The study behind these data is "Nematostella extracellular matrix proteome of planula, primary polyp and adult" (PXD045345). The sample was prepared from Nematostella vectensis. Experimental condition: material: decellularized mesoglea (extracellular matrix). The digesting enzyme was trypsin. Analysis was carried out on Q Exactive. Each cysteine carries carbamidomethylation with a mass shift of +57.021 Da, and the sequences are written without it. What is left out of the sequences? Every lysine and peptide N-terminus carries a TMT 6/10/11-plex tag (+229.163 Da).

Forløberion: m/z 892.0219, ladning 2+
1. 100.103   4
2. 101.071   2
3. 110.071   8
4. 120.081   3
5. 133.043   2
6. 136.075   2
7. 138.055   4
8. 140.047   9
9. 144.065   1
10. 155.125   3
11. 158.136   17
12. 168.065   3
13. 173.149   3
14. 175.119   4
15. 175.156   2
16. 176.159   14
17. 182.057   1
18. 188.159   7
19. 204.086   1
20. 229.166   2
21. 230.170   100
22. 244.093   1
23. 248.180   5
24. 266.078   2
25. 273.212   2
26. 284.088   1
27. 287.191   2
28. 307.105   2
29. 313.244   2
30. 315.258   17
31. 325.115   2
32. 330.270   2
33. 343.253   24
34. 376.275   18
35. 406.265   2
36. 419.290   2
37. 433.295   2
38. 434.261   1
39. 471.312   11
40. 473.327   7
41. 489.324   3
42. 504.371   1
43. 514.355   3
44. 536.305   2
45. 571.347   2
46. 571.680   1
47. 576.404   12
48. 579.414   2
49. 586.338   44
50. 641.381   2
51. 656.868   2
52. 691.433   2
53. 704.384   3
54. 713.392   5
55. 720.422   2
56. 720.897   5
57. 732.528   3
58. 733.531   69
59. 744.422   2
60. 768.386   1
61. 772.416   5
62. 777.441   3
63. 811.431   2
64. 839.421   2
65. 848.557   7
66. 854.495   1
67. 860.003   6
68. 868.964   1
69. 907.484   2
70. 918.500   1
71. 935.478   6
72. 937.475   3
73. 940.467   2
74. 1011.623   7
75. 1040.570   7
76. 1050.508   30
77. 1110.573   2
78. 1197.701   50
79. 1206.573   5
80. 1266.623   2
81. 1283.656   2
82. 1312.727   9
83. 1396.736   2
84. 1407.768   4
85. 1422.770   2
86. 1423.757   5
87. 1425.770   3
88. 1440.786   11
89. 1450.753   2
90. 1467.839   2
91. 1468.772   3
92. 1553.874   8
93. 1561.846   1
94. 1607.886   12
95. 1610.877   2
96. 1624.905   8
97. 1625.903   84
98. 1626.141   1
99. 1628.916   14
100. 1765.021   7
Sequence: IQDWYDKK, confident, 99%
Modifications: only the fixed ones | Monoisotopic mass: 1782.0285 Da | Mass error: +0.4 ppm | Explained intensity: 55% | Bond coverage: 7 of 7 | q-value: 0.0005 | Protein match: Keratin, type I cytoskeletal 9 (KRT9, P35527) | Observed mass: 1782.029 Da | Order not fixed by the main ion series: none
Fragment ions: immonium Q 101.07, immonium Y 136.08, intact tag 230.17, int(QD) 244.09, a1 315.26, b1 343.25, y1 376.28, b2 471.31, b3 586.34, y6++ 656.87, b7++ 704.38, y7++ 720.90, y2 733.53, a4 744.42, b4 772.42, y3 848.56, a5 907.48, b5 935.48, y4 1011.62, b6 1050.51, y5 1197.70, y6 1312.73, b7 1407.77, y7-H2O 1422.77, y7-NH3 1423.76, y7 1440.79